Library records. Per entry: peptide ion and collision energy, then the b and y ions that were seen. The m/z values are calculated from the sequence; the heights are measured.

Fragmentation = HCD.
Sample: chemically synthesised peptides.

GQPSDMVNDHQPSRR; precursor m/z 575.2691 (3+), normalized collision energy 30
1. 175.119/127 <y1>
2. 186.087/222 <b2>
3. 390.715/114 <y6²⁺>
4. 505.250/23 <y8²⁺>
5. 554.784/56 <y9²⁺>
6. 620.304/170 <y10²⁺>
7. 677.818/150 <y11²⁺>
8. 721.334/230 <y12²⁺>
9. 769.860/1000 <y13²⁺>
10. 780.422/89 <y6>

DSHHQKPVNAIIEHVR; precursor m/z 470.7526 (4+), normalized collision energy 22
1. 175.119/99 <y1>
2. 203.066/54 <b2>
3. 206.127/96 <y3²⁺>
4. 270.648/86 <y4²⁺>
5. 274.187/91 <y2>
6. 327.190/209 <y5²⁺>
7. 340.125/89 <b3>
8. 367.172/549 <b6²⁺>
9. 372.184/167 <b10³⁺>
10. 383.224/340 <y10³⁺>
11. 409.879/156 <b11³⁺>
12. 411.246/280 <y3>
13. 415.699/51 <b7²⁺>
14. 465.233/266 <b8²⁺>
15. 468.609/154 <y12³⁺>
16. 476.272/78 <y8²⁺>
17. 477.184/105 <b4>
18. 514.295/330 <y13³⁺>
19. 536.274/98 <b14³⁺>
20. 540.289/587 <y4>
21. 557.773/1000 <b10²⁺>
22. 559.981/138 <y14³⁺>
23. 574.333/864 <y10²⁺>
24. 605.243/77 <b5>
25. 614.315/690 <b11²⁺>
26. 653.373/555 <y5>
27. 670.857/212 <b12²⁺>
28. 733.338/90 <b6>
29. 735.378/160 <b13²⁺>

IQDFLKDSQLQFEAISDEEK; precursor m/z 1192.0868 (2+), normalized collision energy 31
1. 147.113/74 <y1>
2. 242.150/246 <b2>
3. 276.155/198 <y2>
4. 357.177/429 <b3>
5. 405.198/204 <y3>
6. 504.245/388 <b4>
7. 520.225/208 <y4>
8. 607.257/1000 <y5>
9. 617.329/167 <b5>
10. 658.846/14 <b11²⁺>
11. 720.341/322 <y6>
12. 732.380/14 <b12²⁺>
13. 745.424/72 <b6>
14. 791.378/379 <y7>
15. 796.901/36 <b13²⁺>
16. 860.451/216 <b7>
17. 883.926/141 <y15²⁺>
18. 920.421/301 <y8>
19. 940.468/89 <y16²⁺>
20. 947.483/129 <b8>
21. 1014.002/151 <y17²⁺>
22. 1067.489/349 <y9>
23. 1071.516/144 <y18²⁺>
24. 1075.542/138 <b9>
25. 1119.034/13 <b19²⁺>
26. 1188.626/137 <b10>
27. 1195.548/208 <y10>
28. 1308.632/183 <y11>
29. 1316.684/117 <b11>
30. 1436.690/53 <y12>
31. 1463.753/39 <b12>
32. 1523.722/136 <y13>
33. 1592.796/34 <b13>
34. 1638.749/140 <y14>
35. 1663.833/20 <b14>
36. 1766.844/56 <y15>
37. 1776.917/21 <b15>

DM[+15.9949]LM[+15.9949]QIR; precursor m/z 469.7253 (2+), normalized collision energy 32
1. 175.119/451 <y1>
2. 263.070/754 <b2>
3. 282.152/10 <y4²⁺>
4. 288.203/193 <y2>
5. 338.694/106 <y5²⁺>
6. 376.154/147 <b3>
7. 412.212/35 <y6²⁺>
8. 416.262/534 <y3>
9. 523.189/38 <b4>
10. 563.297/754 <y4>
11. 651.248/9 <b5>
12. 676.381/1000 <y5>